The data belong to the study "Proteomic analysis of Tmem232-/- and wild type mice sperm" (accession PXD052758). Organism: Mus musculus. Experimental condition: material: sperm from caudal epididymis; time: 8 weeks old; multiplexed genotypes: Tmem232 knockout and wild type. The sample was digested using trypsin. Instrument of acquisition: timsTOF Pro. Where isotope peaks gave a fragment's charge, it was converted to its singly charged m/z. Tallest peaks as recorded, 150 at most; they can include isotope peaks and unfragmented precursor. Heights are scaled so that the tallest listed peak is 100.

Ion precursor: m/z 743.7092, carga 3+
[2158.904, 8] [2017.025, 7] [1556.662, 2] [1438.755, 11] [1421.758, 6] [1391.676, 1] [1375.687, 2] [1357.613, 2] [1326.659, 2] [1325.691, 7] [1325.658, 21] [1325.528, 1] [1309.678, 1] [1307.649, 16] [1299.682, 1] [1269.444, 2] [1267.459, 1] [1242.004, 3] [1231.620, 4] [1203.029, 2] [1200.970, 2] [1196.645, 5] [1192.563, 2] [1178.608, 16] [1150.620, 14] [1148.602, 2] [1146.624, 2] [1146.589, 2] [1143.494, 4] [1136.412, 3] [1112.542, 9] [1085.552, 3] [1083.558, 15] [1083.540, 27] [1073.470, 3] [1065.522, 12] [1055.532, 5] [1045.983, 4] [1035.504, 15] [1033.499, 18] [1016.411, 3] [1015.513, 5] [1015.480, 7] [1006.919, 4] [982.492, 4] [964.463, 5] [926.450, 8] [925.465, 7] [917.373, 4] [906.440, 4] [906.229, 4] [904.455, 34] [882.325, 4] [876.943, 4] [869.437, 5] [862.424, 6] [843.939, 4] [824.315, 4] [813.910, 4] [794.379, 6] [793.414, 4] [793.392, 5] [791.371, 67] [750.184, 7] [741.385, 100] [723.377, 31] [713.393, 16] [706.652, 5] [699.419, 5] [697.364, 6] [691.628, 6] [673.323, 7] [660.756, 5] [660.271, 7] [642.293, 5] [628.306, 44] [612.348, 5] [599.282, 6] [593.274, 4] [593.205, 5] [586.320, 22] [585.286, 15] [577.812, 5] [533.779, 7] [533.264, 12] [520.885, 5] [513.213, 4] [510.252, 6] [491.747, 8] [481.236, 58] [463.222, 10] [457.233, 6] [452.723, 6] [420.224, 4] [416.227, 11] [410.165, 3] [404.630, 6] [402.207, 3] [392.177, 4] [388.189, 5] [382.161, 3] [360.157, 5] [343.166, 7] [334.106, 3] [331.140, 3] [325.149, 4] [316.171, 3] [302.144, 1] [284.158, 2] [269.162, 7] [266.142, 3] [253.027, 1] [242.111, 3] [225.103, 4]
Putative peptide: EATRPSVPSGTLELYFPDHL - 99%
PTMs: none
Formula: C101H153N25O32
Calculated mass: 2228.1113 Da
Precursor mass error: -2.5 ppm
Intensity explained: 58%
Cleavages seen: 11 of 19
Measured neutral mass: 2228.106 Da
Specificity: one end was not made by the enzyme
Matched peaks:
mz,ion
242.111,internal PSG
269.162,y2
284.158,internal PSV
360.157,internal FPD
452.723,y7(2+)
463.222,y4-H2O
481.236,y4
491.747,b10(2+)
533.264,b11-H2O(2+)
585.286,internal PSGTLE
628.306,y5
713.393,a7
723.377,b7-H2O
741.385,b7
791.371,y6
904.455,y7
925.465,b9
964.463,b10-H2O
982.492,b10
1015.480,y8-H2O
1033.499,y8
1065.522,b11-H2O
1083.540,b11
1146.589,y9
1178.608,b12-H2O
1196.645,b12
1307.649,b13-H2O
1325.658,b13
1326.659,b13 13C
1391.676,y12
1438.755,b14